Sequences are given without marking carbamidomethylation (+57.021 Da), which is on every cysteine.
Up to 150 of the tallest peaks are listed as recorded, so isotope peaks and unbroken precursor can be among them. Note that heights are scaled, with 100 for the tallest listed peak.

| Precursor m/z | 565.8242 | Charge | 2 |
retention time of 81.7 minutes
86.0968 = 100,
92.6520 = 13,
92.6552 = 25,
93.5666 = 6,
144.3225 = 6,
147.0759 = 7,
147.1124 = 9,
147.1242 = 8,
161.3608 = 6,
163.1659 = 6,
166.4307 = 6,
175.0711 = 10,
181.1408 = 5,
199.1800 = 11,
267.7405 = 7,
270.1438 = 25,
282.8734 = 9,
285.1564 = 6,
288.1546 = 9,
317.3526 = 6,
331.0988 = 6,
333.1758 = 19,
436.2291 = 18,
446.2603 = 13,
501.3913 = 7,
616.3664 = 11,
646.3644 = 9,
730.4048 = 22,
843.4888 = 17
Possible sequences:
  SSLINAVIGEK (confident, 99%)
Modified residues: none
Elemental formula: C49H87N13O17
Monoisotopic mass: 1129.6343 Da
Mass error: -0.4 ppm
Intensity explained: 62%
Bonds covered: 7 of 10
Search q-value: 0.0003
Protein match: Nuclear GTPase SLIP-GC-like (LOC115575308, A0A671Y207)
Location: 188-198
Species: Sparus aurata
Peak annotations:
147.1124 → y1
333.1758 → y3
446.2603 → y4
616.3664 → y6
730.4048 → y7
843.4888 → y8
175.0711 → b2
288.1546 → b3
270.1438 → b3-H2O
147.0759 → a2
285.1564 → int NAV
86.0968 → immonium L/I

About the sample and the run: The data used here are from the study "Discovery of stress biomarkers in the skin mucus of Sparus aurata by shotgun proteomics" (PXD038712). Taxon: Sparus aurata. Sample conditions: material: skin mucus; treatment: hypoxia. Protease: trypsin. MS used: Q Exactive.